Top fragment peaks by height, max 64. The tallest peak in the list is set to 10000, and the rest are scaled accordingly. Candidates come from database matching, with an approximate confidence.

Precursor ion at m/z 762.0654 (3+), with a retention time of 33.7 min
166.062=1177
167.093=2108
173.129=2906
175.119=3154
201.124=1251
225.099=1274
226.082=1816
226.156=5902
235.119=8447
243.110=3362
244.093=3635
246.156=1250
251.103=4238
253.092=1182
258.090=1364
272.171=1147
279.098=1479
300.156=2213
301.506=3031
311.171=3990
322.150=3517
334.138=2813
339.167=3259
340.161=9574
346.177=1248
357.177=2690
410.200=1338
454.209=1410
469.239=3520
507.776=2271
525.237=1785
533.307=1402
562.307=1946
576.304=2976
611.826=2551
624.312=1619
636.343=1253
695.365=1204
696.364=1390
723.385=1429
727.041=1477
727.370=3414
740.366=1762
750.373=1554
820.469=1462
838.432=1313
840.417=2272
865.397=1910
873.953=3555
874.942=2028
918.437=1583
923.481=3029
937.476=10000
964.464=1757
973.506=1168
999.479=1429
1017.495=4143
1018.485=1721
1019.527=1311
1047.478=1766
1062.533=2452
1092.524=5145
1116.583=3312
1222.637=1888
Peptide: IGSVAHAALH(cam)HAPC(cam)PVAVVPHS
Conf.: 0.75
Competing matches: IGSVAHAALHH(cam)APC(cam)PVAVVPHS (confidence 0.15)
The fragments leave the site open.
Observed mass: 2283.174 Da
Fragment assignments (first sequence):
225.099 y2-H2O
243.110 y2
322.150 y3-H2O
340.161 y3
454.209 internal PC(cam)PV
507.776 b10²⁺
576.304 b11²⁺
611.826 b12²⁺
636.343 b7
740.366 b14²⁺
820.469 b9
838.432 b16²⁺
873.953 b17²⁺
923.481 b18²⁺
1062.533 y10
1222.637 b12

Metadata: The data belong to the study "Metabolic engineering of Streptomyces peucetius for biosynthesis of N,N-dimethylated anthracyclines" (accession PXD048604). Source organism: Streptomyces peucetius subsp. caesius. The digesting enzyme was trypsin. Spectra were acquired by HCD fragmentation; the instrument was Q Exactive HF.